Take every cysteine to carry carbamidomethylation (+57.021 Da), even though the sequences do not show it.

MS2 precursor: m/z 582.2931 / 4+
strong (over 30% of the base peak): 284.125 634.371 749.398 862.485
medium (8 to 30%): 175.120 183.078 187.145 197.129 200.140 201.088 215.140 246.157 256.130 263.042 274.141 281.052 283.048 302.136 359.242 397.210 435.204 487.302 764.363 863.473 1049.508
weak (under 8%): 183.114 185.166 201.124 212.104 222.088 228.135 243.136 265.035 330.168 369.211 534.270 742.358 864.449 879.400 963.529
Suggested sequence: NLIENKMPEAHWVTEVMER (90%)
Modifications: none
Molecular formula: C101H160N28O31S2
Precursor mass error: +8.0 ppm
Explained intensity: 15%
Cleavages seen: 7 of 18
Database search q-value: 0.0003
Protein match: Nitrite oxidoreductase subunit A (narG, Q1PZD8)
Position in protein: 308-326
Protein's organism: Kuenenia stuttgartiensis
Stretches of unproven order: N1-L2, I3-M7, P8-H11, W12-V13, T14-E15, M17-E18
Peak identities:
- y(1), 175.120
- a(2), 200.140
- b(2), 228.135
- y(3), 435.204
- y(4), 534.270
- y(12)++, 742.358
- y(6), 764.363
- y(8), 1049.508

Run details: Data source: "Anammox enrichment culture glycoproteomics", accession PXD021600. The study covers Candidatus Kuenenia stuttgartensis and Candidatus Brocadia sapporoensis. Bead-beating lysis, TCA precipitation, reduction/alkylation, trypsin digestion, HLB desalting, optional ZIC glycopeptide enrichment or in-gel digestion; nanoLC C18 on Q Exactive Plus, DDA top10 (MS2 17K or 140K resolution). Conditions of this sample: material: enrichment culture biomass. The digesting enzyme was trypsin. Fragmentation mode: HCD.